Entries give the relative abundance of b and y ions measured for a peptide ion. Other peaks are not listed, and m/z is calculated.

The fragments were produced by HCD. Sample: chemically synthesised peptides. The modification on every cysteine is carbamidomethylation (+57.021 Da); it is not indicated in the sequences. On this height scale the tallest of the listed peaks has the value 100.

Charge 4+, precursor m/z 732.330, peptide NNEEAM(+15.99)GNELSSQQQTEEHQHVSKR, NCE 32
175.119	13	y1
229.093	18	b2
303.214	2	y2
358.136	11	b3
377.720	2	y6^2+
390.246	13	y3
446.249	3	y7^2+
487.178	5	b4
489.314	8	y4
510.770	3	y8^2+
558.215	7	b5
574.615	2	y14^3+
575.292	4	y9^2+
603.626	3	y15^3+
625.815	16	y10^2+
626.373	6	y5
689.845	15	y11^2+
705.251	4	b6
753.874	14	y12^2+
762.272	2	b7
817.903	9	y13^2+
861.419	31	y14^2+
876.315	2	b8
891.491	9	y7
904.935	100	y15^2+
961.477	27	y16^2+
1005.358	13	b9
1020.533	5	y8
1025.999	8	y17^2+
1111.531	10	y19^2+
1118.442	2	b10
1149.576	4	y9
1250.624	6	y10

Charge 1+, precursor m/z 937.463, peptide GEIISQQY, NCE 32
182.081	11	y1
187.071	28	b2
300.155	100	b3
310.140	31	y2
413.239	17	b4
438.198	5	y3
500.271	11	b5
525.230	4	y4
628.330	4	b6
756.389	3	b7

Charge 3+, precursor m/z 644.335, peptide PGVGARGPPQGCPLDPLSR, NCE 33
155.081	24	b2
175.119	5	y1
236.648	1	y4^2+
254.150	6	b3
262.151	1	y2
298.169	2	b7^2+
311.171	2	b4
346.696	6	b8^2+
395.222	3	b9^2+
399.229	17	y7^2+
459.251	9	b10^2+
472.288	100	y4
479.245	4	y8^2+
487.762	7	b11^2+
538.310	4	b6
567.777	7	b12^2+
587.315	12	y5
595.331	4	b7
668.838	1	y12^2+
692.384	2	b8
700.399	7	y6
730.359	5	b15^2+
775.399	1	y14^2+
789.437	1	b9
797.452	51	y7
810.917	2	y15^2+
839.428	18	y16^2+
888.962	11	y17^2+
917.495	35	b10
957.482	4	y8
974.517	11	b11
1014.504	12	y9
1134.547	5	b12
1239.615	1	y11

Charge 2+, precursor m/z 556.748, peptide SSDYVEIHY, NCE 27
175.071	51	b2
182.081	17	y1
290.098	57	b3
319.140	79	y2
412.203	6	y6^2+
432.224	27	y3
453.162	18	b4
466.211	3	b8^2+
552.230	6	b5
561.267	72	y4
660.335	98	y5
823.398	65	y6
938.425	100	y7
1025.457	15	y8

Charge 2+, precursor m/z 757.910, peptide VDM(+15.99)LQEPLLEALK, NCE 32
147.113	12	y1
215.103	11	b2
260.197	10	y2
331.234	20	y3
362.138	84	b3
392.252	2	y7^2+
460.277	21	y4
475.222	15	b4
573.361	13	y5
577.345	1	y10^2+
603.281	7	b5
650.863	3	y11^2+
686.445	3	y6
732.323	7	b6
783.497	100	y7
912.540	54	y8
942.460	2	b8
1040.599	46	y9
1055.544	1	b9
1153.683	28	y10
1300.718	2	y11
1415.745	1	y12

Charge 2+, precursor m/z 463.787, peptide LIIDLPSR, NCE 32
175.119	7	y1
227.175	35	b2
262.151	1	y2
359.204	23	y3
472.288	83	y4
587.315	46	y5
700.399	100	y6
813.483	7	y7

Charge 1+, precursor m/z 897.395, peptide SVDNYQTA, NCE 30
187.108	40	b2
302.135	34	b3
319.161	12	y3
416.178	42	b4
579.241	100	b5
596.267	8	y5
707.299	11	b6

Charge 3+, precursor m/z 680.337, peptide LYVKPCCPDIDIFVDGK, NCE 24
147.113	2	y1
204.134	6	y2
277.155	33	b2
319.161	7	y3
376.223	7	b3
418.230	4	y4
461.220	6	b7^2+
559.790	22	y10^2+
565.298	14	y5
567.260	10	b9^2+
623.802	3	b10^2+
639.805	4	y11^2+
678.382	11	y6
681.315	8	b11^2+
737.857	2	b12^2+
761.401	5	b6
768.347	31	y13^2+
793.409	29	y7
832.395	27	y14^2+
881.929	100	y15^2+
906.493	15	y8
921.432	11	b7
963.460	30	y16^2+
1021.520	4	y9
1118.573	17	y10
1133.512	8	b9
1278.604	1	y11
1361.623	3	b11
1535.687	3	y13